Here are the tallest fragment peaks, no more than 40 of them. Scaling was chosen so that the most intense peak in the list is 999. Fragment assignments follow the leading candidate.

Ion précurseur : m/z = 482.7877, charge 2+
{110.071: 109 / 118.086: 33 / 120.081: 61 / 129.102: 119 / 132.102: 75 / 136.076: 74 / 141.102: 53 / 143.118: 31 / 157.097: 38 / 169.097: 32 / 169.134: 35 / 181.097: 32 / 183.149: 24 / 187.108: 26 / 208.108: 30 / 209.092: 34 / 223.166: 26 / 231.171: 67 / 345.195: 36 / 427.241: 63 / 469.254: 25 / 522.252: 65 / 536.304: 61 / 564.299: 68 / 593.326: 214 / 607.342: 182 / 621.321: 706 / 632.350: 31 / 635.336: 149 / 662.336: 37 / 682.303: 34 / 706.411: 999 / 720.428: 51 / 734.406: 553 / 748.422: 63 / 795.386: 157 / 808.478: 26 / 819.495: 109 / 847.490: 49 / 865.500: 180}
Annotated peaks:
| m/z | ion |
|---|---|
| 706.41 | a7 |
| 621.32 | b6 |
| 734.41 | b7 |
| 593.33 | a6 |
| 865.50 | y8 |
| 129.10 | a2 |
| 110.07 | immonium H |
| 819.50 | a8 |
| 564.30 | b5 |
| 231.17 | y2 |
| 427.24 | b4 |
| 536.30 | a5 |
| 847.49 | b8 |
| 157.10 | b2 |
| 118.09 | y1 |
| 808.48 | y7 |
Match: VGNRHGLLV, probability 0.99
Calculated mass: 963.5614 Da | Precursor error: -0.6 ppm | Cleavages seen: 7 of 8 | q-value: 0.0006 | From protein: Eukaryotic translation initiation factor 6 (EIF6, P56537) | Protein positions: 64-72 | Taxon: Homo sapiens | Neutral mass: 963.561 Da

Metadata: This sample is of Homo sapiens origin. The sample: material: lung tumor tissue; clinical group: non-small cell lung carcinoma; extract: MHC class I immunoprecipitation (W6/32), eluted peptides. Digestion: none; peptides measured without protease treatment. Note that the instrument was orbitrap.